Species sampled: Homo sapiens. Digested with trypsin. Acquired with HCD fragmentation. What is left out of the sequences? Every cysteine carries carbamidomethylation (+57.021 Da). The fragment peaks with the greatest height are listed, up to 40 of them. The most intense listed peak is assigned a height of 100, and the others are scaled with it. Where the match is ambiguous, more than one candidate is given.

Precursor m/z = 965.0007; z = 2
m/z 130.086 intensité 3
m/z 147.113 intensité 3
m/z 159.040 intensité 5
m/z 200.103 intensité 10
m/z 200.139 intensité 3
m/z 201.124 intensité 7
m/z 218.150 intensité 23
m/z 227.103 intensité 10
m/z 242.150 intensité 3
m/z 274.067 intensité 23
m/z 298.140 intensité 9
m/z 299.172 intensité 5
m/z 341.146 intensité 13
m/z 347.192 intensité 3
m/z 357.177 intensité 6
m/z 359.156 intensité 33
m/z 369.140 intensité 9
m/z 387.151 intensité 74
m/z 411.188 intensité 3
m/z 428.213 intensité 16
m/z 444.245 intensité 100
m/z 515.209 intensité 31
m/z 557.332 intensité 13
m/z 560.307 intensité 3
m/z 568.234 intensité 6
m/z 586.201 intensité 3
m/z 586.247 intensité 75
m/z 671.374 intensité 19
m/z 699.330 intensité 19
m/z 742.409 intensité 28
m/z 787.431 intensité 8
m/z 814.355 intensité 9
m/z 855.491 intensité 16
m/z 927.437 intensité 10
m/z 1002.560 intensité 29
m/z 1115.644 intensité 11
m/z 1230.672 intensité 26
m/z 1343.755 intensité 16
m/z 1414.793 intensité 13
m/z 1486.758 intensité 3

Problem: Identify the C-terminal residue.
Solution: Lysine, i.e. K.

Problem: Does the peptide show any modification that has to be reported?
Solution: Reportable modification: yes; carbamylation on the N-terminus.

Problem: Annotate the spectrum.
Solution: {"130.086": "y1-NH3", "147.113": "y1", "159.040": "b1", "200.103": "internal QA", "200.139": "y2-H2O", "201.124": "y2-NH3", "218.150": "y2", "227.103": "internal PE", "242.150": "internal IQ", "274.067": "b2", "298.140": "internal PEA", "299.172": "internal LAN", "347.192": "y3", "357.177": "internal DIQ", "359.156": "a3", "369.140": "b3-H2O", "387.151": "b3", "428.213": "internal DIQA", "444.245": "y4", "515.209": "b4", "557.332": "y5", "568.234": "b5-H2O", "586.247": "b5", "671.374": "y6", "699.330": "b6", "742.409": "y7", "814.355": "b7", "855.491": "y8", "927.437": "b8", "1002.560": "y9", "1115.644": "y10", "1230.672": "y11", "1343.755": "y12", "1414.793": "y13"}

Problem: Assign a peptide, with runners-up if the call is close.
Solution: [Carbamyl]-DDIQALDIFLANLPEAK
P(correct): 99%

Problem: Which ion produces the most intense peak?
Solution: That peak, m/z 444.245, is y4: the last 4 residues (PEAK), charge 1+.

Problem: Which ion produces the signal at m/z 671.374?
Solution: At m/z 671.374: y6, corresponding to the last 6 residues (NLPEAK), charge 1+.